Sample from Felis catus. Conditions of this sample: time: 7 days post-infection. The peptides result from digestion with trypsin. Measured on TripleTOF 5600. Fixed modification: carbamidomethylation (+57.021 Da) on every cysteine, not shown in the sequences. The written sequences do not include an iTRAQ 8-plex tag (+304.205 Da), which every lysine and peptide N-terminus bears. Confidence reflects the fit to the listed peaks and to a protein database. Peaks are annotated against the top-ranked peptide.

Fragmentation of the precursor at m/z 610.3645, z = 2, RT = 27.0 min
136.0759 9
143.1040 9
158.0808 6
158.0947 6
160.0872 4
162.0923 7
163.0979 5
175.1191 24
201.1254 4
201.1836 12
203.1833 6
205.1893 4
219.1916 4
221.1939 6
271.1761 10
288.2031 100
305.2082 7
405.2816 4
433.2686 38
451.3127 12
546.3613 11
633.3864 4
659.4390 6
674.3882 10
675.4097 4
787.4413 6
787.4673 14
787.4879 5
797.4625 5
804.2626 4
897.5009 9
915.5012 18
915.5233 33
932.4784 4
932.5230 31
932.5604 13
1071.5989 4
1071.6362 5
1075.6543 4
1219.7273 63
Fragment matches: y1+ +R at 175.1191 | y2+ +L at 288.2031 | y6+ at 674.3882 | y7+ +I at 787.4673 | b1+ +Q at 433.2686 | b2+ +I at 546.3613 | b3+ +L at 659.4390 | b6+ +SAD at 932.5230 | y1-NH3+ at 158.0947 | y2-NH3+ at 271.1761 | b6-NH3+ at 915.5012 | a1+ at 405.2816 | p+ at 1219.7273 | internal LS at 201.1254
Top hit: QILSADLR [0.99]
PTMs: only the fixed ones | Chemical formula: C46[13C]7H94N15[15N]O16 | Monoisotopic mass: 1218.7239 Da | Error: -7.7 ppm | Explained intensity: 64% | Bonds covered: 5 of 7 | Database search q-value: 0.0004 | Observed mass: 1218.714 Da | Stretches of unproven order: S4-D6